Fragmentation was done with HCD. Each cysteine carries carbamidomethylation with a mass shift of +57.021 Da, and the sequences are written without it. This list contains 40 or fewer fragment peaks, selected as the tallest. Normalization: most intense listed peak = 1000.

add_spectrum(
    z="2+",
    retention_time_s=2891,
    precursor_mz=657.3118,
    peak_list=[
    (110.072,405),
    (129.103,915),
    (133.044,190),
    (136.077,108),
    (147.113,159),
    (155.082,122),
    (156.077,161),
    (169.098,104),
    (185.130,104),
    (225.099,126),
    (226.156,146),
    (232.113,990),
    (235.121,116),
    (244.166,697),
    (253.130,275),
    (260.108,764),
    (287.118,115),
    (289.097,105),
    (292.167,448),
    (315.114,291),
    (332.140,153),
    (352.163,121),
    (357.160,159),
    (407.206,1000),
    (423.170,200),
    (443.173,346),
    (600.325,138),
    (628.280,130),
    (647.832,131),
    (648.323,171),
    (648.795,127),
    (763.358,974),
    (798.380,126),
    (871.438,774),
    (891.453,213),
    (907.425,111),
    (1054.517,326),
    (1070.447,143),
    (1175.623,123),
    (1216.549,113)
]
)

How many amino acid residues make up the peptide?
11 residues long.

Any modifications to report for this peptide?
No.

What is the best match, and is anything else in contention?
  CVYKPMQPGPH 0.99

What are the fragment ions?
| m/z | ion |
|---|---|
| 110.072 | imm H |
| 133.044 | a1 |
| 136.077 | imm Y |
| 155.082 | PG internal |
| 156.077 | y1 |
| 226.156 | KP internal |
| 232.113 | a2 |
| 235.121 | y2-H2O |
| 253.130 | y2 |
| 260.108 | b2 |
| 292.167 | YK internal |
| 357.160 | PMQ internal |
| 407.206 | y4 |
| 423.170 | b3 |
| 648.323 | b5 |
| 648.795 | precursor-NH3²⁺ |
| 763.358 | y7 |
| 891.453 | y8 |
| 907.425 | b7 |
| 1054.517 | y9 |